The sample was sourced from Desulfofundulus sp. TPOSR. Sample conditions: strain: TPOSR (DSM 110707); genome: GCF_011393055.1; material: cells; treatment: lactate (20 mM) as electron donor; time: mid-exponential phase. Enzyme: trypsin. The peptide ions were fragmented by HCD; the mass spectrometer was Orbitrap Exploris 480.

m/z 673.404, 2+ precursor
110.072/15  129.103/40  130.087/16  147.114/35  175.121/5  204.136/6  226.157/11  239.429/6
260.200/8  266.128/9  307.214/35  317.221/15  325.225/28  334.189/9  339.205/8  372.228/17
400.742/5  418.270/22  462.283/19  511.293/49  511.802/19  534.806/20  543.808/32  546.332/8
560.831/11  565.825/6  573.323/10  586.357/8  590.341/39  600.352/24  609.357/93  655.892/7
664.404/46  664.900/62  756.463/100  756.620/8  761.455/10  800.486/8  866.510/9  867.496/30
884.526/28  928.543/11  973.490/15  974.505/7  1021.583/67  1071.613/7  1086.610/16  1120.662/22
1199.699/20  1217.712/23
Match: KPVHQPLQTGLK
Match confidence: 99%
PTMs: none; Theoretical neutral mass: 1344.7878 Da; Explained intensity: 89%; Bond coverage: 10 of 11; Residues whose order the peaks leave open: P6-L7
Annotated peaks:
- 147.114: y1
- 260.200: y2
- 317.221: y3
- 418.270: y4
- 546.332: y5
- 756.463: y7
- 884.526: y8
- 1021.583: y9
- 511.293: y9²⁺
- 1120.662: y10
- 560.831: y10²⁺
- 1217.712: y11
- 609.357: y11²⁺
- 226.157: b2
- 325.225: b3
- 462.283: b4
- 590.341: b5
- 800.486: b7
- 400.742: b7²⁺
- 928.543: b8
- 1086.610: b10
- 543.808: b10²⁺
- 1199.699: b11
- 600.352: b11²⁺
- 129.103: y1-H2O
- 130.087: y1-NH3
- 866.510: y8-H2O
- 867.496: y8-NH3
- 307.214: b3-H2O
- 573.323: b5-NH3
- 534.806: b10-H2O²⁺
- 664.404: precursor-H2O²⁺
- 664.900: precursor-NH3²⁺
- 266.128: HQ internal
- 334.189: PVH internal
- 339.205: QPL internal
- 110.072: Imm-H